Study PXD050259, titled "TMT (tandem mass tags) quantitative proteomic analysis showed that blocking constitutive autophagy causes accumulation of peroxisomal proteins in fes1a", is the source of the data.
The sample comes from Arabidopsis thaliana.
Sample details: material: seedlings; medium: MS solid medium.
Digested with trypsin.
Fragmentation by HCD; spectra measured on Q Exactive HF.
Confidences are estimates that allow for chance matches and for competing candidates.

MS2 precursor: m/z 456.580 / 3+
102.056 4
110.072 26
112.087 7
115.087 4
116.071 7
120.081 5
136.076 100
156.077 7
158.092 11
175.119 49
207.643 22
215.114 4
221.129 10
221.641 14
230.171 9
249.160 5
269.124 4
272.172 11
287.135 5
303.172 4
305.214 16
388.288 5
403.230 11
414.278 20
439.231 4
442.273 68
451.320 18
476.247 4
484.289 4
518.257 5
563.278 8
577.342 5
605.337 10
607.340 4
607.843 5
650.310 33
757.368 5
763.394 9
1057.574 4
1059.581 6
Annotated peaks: 175.119 [y1 +R] | 476.247 [y4 +TAE] | 563.278 [y5 +S] | 650.310 [y6 +S] | 763.394 [y7 +I] | 442.273 [b1 +[TMTpro]-H] | 221.641 [b1^2+] | 605.337 [b2 +Y] | 303.172 [b2^2+] | 403.230 [b4^2+ +IS] | 158.092 [y1-NH3] | 287.135 [y2-NH3] | 414.278 [a1] | 577.342 [a2] | 102.056 [imm E] | 110.072 [imm H] | 112.087 [imm R-NH3] | 136.076 [imm Y] | 305.214 [tag ion]
Rank 1: [TMTpro]-HYISSTAER
Estimated confidence: 0.99
Mods: a TMTpro tag on the N-terminus
Chemical formula: C53[13C]7H95N15[15N]2O19
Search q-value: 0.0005
Precursor neutral mass: 1366.718 Da
Residues the ladder does not order: T6-E8